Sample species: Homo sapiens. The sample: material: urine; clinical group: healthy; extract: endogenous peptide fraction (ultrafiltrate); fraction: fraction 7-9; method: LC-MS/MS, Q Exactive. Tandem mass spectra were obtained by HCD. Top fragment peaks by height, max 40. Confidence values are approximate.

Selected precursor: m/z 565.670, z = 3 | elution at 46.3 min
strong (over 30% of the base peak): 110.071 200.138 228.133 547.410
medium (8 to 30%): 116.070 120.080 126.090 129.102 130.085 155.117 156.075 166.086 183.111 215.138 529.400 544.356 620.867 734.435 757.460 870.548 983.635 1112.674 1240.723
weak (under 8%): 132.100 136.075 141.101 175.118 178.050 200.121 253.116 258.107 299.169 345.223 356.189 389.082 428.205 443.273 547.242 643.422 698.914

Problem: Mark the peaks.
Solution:
mz,ion
175.118,y1
200.138,a2
228.133,b2
258.107,internal-GAE
299.169,b3
345.223,y3
356.189,b4
544.356,y5
620.867,y12++
643.422,y6
698.914,y14++
734.435,y15++
757.460,y7
870.548,y8
983.635,y9
1112.674,y10
1240.723,y12

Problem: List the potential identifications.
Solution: NIAGVGAEILNVAKGIR
Confidence: 99%

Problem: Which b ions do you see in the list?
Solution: b2, b3 and b4.

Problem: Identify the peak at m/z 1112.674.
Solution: What appears at m/z 1112.674 is y10, namely the last 10 residues (EILNVAKGIR), charge 1+.